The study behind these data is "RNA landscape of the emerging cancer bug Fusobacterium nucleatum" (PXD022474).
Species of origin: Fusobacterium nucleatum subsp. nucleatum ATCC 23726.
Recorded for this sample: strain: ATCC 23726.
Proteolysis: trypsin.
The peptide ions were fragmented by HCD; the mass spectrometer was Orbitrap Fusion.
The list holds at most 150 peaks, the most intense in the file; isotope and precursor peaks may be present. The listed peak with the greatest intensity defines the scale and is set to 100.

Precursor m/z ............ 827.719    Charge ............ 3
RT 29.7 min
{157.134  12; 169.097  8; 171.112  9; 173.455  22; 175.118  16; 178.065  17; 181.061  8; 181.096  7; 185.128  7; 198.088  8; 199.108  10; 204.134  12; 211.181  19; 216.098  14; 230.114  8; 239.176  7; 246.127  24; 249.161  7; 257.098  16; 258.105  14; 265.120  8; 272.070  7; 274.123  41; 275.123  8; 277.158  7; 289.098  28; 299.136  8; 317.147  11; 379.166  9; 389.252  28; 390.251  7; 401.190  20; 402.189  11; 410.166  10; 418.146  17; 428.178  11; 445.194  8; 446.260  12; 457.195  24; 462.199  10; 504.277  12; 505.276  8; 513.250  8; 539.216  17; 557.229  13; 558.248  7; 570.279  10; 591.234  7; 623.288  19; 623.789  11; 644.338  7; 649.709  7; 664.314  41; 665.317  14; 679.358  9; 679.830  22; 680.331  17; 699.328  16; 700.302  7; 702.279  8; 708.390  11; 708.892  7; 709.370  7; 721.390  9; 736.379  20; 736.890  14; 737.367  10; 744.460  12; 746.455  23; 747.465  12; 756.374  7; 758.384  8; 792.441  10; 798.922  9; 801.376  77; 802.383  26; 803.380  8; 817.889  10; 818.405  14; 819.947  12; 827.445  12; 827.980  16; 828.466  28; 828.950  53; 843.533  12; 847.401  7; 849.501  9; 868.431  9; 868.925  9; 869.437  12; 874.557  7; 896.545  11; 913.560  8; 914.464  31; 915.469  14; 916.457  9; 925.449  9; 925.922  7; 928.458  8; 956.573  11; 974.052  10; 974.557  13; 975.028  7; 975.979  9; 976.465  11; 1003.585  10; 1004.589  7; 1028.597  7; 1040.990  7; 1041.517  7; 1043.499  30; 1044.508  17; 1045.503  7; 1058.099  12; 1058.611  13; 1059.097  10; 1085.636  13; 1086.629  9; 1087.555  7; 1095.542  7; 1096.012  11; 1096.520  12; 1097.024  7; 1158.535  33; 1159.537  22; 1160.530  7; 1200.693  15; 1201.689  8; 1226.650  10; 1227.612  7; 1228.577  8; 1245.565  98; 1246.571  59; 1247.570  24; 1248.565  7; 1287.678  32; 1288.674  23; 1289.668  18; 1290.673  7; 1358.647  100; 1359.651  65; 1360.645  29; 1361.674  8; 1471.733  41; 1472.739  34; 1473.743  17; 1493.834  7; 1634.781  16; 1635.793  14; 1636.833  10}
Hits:
- IC(+57.02)QETNTYILSDEIHC(+57.02)DLTR, 0.99
Modified residues: carbamidomethylation on C2 and carbamidomethylation on C16 | Chemical formula: C103H165N29O38S2 | Theoretical neutral mass: 2480.1312 Da | Explained intensity: 55% | Bonds covered: 16 of 19 | Protein match: cysteine-S-conjugate beta-lyase (malY, D5RBJ3) | Location: 193-212 | Neutral mass: 2480.135 Da
Assignments: 175.118 y1 | 198.088 int(TN-H2O) | 216.098 int(TN) | 246.127 a2 | 249.161 int(YI-CO) | 265.120 int(TY) | 274.123 b2 | 277.158 int(YI) | 289.098 int(C(+57.02)Q) | 299.136 int(TNT-H2O) | 317.147 int(TNT) | 379.166 int(NTY) | 389.252 y3 | 401.190 y6^2 | 418.146 int(C(+57.02)QE) | 445.194 int(LSDE) | 504.277 y4 | 505.276 y4+i | 513.250 y8-H2O^2 | 623.288 y10^2 | 623.789 y10^2+i | 664.314 y5 | 665.317 y5+i | 679.830 y11^2 | 680.331 y11^2+i | 736.379 y12^2 | 801.376 y6 | 802.383 y6+i | 803.380 y6+2i | 817.889 y13^2 | 868.431 y14^2 | 868.925 y14^2+i | 914.464 y7 | 915.469 y7+i | 916.457 y15-H2O^2 | 925.449 y15^2 | 975.979 y16^2 | 1043.499 y8 | 1044.508 y8+i | 1045.503 y8+2i | 1096.012 y18-NH3^2 | 1096.520 y18-NH3^2+i | 1097.024 y18-NH3^2+2i | 1158.535 y9 | 1159.537 y9+i | 1245.565 y10 | 1246.571 y10+i | 1247.570 y10+2i | 1248.565 y10+3i | 1358.647 y11 | 1359.651 y11+i | 1360.645 y11+2i | 1471.733 y12 | 1472.739 y12+i | 1473.743 y12+2i | 1634.781 y13 | 1635.793 y13+i